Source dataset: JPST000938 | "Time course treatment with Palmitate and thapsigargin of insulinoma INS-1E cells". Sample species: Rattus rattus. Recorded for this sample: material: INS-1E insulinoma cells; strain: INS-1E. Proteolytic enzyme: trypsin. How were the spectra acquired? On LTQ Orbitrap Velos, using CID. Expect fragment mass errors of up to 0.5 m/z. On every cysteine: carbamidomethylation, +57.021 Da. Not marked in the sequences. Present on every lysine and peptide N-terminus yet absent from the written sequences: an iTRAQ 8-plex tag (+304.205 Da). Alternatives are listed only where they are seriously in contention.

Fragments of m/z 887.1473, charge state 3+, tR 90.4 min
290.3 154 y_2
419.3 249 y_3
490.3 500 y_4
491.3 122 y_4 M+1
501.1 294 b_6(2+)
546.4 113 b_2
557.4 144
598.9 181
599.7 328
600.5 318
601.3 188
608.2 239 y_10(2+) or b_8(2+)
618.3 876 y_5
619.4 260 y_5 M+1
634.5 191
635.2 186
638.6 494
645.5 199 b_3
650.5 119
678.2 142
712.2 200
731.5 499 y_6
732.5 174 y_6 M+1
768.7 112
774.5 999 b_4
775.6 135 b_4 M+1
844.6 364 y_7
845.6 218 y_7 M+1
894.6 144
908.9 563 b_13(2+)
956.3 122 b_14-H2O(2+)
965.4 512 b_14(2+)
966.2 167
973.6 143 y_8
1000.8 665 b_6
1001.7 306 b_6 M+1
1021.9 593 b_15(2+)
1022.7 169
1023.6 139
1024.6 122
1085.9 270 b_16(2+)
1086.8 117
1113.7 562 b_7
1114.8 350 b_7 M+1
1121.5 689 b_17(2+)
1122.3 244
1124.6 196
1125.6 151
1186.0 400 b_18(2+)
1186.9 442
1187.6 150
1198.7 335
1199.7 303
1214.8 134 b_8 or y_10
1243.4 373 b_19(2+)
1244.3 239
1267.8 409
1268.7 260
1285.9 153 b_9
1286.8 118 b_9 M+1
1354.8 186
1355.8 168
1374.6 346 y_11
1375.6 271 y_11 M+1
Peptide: QLVEIILTACP[Oxidation]QELIQAEDR
P(correct): 70%
Neutral mass: 2658.420 Da